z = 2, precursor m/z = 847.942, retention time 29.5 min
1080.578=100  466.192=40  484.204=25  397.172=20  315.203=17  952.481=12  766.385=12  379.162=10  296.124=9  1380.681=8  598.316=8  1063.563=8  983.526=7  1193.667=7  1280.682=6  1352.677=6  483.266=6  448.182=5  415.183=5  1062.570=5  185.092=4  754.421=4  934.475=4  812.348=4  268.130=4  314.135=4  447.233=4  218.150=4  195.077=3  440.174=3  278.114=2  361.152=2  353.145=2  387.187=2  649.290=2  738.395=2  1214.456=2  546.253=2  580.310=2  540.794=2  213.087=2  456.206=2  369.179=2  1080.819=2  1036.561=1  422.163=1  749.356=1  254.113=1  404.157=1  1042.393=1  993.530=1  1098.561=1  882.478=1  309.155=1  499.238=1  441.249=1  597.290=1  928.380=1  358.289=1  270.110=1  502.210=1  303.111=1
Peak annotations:
  218.150 y2 +AK
  315.203 y3 +P
  598.316 y6 +PGE
  754.421 y7 +R
  882.478 y8 +Q
  983.526 y9 +T
  1080.578 y10 +P
  540.794 y10++
  1193.667 y11 +L
  1280.682 y12 +S
  213.087 b2 +[Gln->pyro-Glu]-QT
  314.135 b3 +T
  415.183 b4 +T
  502.210 b5 +S
  1380.681 b13
  580.310 y6-H2O
  483.266 y9-H2O++
  1062.570 y10-H2O
  1063.563 y10-NH3
  195.077 b2-H2O
  296.124 b3-H2O
  397.172 b4-H2O
  484.204 b5-H2O
  597.290 b6-H2O
  185.092 a2
  387.187 a4
  1352.677 a13
Assignment: [Gln->pyro-Glu]-QTTTSLPTQRPGEPAK
Match confidence: 99%
Chemical formula: C72H119N21O26
Matched intensity: 66%
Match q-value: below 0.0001
Source protein: Uncharacterized protein (LMXM_02_0550, E9AJL7)
Species: Leishmania mexicana
Order taken from the database: Q1-T2, P11-E13, A15-K16
Probably mixed in: SSKQDPIVEEPDGDDDYSDANSR [z=3] - y4 447.233, b5 546.253, y6 649.290, y7 812.348, y11 1214.456

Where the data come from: The sample material stems from Leishmania mexicana MHOM/GT/2001/U1103. Recorded for this sample: strain: MHOM/GT/2001/U1103 Cas9 T7; material: flagellar skeletons (axonemes) of promastigotes; genotype: parental (Cas9 T7); extract: detergent- and salt-insoluble flagellar skeleton fraction. Protease: trypsin. Fragmentation by HCD; spectra measured on Q Exactive.